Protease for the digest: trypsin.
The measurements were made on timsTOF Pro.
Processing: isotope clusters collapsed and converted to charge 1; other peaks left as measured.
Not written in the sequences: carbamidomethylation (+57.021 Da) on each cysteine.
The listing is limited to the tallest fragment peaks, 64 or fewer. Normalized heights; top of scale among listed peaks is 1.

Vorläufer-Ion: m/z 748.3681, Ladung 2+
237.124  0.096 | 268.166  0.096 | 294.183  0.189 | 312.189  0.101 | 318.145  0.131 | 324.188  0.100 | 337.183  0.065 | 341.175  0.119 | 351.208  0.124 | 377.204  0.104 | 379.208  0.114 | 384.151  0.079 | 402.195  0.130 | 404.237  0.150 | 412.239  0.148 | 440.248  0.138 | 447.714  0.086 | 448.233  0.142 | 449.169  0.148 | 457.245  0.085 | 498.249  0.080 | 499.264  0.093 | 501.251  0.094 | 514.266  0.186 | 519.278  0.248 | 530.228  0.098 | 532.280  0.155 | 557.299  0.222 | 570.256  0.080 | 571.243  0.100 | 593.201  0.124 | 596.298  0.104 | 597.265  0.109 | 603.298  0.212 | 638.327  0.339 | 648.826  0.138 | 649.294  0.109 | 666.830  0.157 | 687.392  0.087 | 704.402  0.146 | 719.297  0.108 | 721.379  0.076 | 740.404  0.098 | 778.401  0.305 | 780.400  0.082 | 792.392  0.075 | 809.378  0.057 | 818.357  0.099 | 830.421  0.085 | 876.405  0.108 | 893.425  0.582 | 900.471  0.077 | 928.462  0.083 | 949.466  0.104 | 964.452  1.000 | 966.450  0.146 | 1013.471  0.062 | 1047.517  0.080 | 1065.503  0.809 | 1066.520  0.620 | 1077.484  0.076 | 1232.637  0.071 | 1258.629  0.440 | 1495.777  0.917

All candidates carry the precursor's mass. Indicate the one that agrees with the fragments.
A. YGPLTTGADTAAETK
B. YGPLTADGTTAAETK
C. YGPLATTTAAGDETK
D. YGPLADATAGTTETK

B
Matched b and y ion counts: 10 for A, 13 for B, 6 for C and 5 for D.

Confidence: 0.99
Ions assigned: 268.166 is internal-GPL, 318.145 is b3, 377.204 is y3, 448.233 is y4, 514.266 is b5-H2O, 519.278 is y5, 532.280 is b5, 603.298 is y6-NH3, 638.327 is y13++, 666.830 is y14++, 721.379 is y7, 778.401 is y8, 876.405 is b9, 893.425 is y9, 964.452 is y10, 1065.503 is y11, 1258.629 is y13-NH3